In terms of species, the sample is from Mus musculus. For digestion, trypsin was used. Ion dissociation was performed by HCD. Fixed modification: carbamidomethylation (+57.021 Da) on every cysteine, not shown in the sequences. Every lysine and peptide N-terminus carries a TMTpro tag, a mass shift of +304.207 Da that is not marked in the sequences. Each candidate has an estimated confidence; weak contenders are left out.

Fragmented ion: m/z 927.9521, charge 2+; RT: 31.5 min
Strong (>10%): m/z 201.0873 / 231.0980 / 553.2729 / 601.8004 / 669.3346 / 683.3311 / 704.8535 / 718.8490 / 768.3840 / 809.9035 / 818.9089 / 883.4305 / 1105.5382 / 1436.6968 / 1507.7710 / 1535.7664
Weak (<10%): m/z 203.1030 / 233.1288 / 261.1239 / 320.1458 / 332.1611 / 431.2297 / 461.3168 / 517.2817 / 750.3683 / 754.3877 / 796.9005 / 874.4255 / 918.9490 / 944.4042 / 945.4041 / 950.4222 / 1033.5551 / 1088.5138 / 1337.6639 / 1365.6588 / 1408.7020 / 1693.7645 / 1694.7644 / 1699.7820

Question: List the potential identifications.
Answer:
* RPSANCDPYAVTEA	99%

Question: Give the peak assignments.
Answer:
201.09,y2-H2O+
203.10,internal TE-CO
231.10,internal TE
233.13,internal PY-CO
261.12,internal PY
320.15,y3+
332.16,internal PYA
431.23,internal PYAV
461.32,b1+
553.27,b7++
601.80,b8++
683.33,b9++
718.85,b10++
750.37,y7+
768.38,b11++
809.90,b12-H2O++
818.91,b12++
874.43,b13-H2O++
883.43,b13++
918.95,precursor-H2O++
1088.51,b7-NH3+
1105.54,b7+
1337.66,a9+
1365.66,b9+
1408.70,a10+
1436.70,b10+
1507.77,a11+
1535.77,b11+

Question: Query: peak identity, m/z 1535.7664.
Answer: You are looking at b11+ at m/z 1535.7664, which corresponds to the first 11 residues (RPSANCDPYAV), charge 1+.